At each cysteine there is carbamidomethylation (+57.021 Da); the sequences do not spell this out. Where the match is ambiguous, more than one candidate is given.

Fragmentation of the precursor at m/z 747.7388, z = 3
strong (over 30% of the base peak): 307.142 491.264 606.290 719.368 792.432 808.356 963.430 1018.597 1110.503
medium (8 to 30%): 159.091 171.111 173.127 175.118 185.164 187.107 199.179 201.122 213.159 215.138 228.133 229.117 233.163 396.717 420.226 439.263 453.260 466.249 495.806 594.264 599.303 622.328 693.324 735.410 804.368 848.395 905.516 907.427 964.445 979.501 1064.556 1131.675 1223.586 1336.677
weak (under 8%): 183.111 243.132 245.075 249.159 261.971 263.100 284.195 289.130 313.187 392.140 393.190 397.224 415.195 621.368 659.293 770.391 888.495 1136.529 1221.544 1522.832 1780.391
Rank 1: LGLNSGLHIIIFDEIDAICK (confident, 99%)
Elemental formula: C101H165N25O30S
Calculated monoisotopic mass: 2240.1875 Da
Error: +3.2 ppm
From protein: Vesicle-fusing ATPase (TRIADDRAFT_22168, B3RRZ0)
Position in protein: 318-337
Order not shown by the fragments: N4-H8, D13-E14, C19-K20
Marked peaks: 171.11 = b2+, 201.12 = int. ID-CO, 215.14 = int. EI-CO, 228.13 = int. LN, 229.12 = int. ID, 243.13 = int. EI, 245.08 = int. DE, 263.10 = int. FD, 284.20 = b3+, 289.13 = y2-H2O+, 307.14 = y2+, 392.14 = int. FDE, 396.72 = b8++, 420.23 = y3+, 453.26 = b9++, 491.26 = y4+, 606.29 = y5+, 719.37 = y6+, 792.43 = b8+, 888.50 = b9-NH3+, 905.52 = b9+, 963.43 = y8+, 979.50 = y17++, 1018.60 = b10+, 1064.56 = y19++, 1110.50 = y9+, 1131.68 = b11+, 1223.59 = y10+, 1336.68 = y11+, 1522.83 = b14+

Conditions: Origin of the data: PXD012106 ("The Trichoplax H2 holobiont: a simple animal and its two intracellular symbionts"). The origin of the sample is Trichoplax sp. H2. Conditions of this sample: material: whole animals. Digestion enzyme: trypsin. Note that the data were acquired on Q Exactive with HCD fragmentation.